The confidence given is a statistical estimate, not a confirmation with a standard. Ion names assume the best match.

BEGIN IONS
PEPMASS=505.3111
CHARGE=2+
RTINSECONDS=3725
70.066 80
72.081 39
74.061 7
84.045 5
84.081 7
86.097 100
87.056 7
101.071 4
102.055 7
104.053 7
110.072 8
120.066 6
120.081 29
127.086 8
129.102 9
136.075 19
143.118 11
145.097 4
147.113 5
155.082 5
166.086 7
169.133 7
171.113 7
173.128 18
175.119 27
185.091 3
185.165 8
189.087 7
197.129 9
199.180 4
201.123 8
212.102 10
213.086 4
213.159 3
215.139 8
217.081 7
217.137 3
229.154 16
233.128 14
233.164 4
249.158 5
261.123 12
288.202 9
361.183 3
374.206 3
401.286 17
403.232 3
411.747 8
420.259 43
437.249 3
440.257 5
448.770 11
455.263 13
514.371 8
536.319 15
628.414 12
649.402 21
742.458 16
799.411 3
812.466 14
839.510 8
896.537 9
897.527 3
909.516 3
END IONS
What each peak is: y1 +R = 175.119 | y2 +I = 288.202 | y3 +L = 401.286 | y4 +L = 514.371 | y5 +N = 628.414 | y6 +N = 742.458 | y7 +P = 839.510 | y7^2 = 420.259 | y8 +G = 896.537 | y8^2 = 448.770 | b2 +LG = 171.113 | y7-NH3^2 = 411.747 | y8-NH3^2 = 440.257 | a2 = 143.118 | int(GP-CO) = 127.086 | int(GP) = 155.082 | int(PN) = 212.102 | int(NNLL) = 455.263 | imm. P = 70.066 | imm. L/I = 86.097 | imm. N = 87.056
First choice: LGPNNLLIR
Confidence: near certain
Alternative assignments: none in contention
Modifications: none
Chemical formula: C45H80N14O12
Intensity explained: 52%
Bonds covered: 8 of 8
Protein: 40S ribosomal protein S30 (GL50803_0060147, A0A644F843)
Taxon: Giardia intestinalis
Precursor neutral mass: 1008.608 Da
Residues whose order the peaks leave open: none

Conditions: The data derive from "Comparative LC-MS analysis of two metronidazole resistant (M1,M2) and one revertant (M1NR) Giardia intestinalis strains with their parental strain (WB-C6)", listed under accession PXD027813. Organism: Giardia lamblia ATCC 50803. Experimental condition: material: trophozoite cells; medium: TYI-S-33; strain: WB-C6; genotype: parental, metronidazole sensitive. Protease: trypsin. MS instrument: Q Exactive Plus | fragmentation: HCD.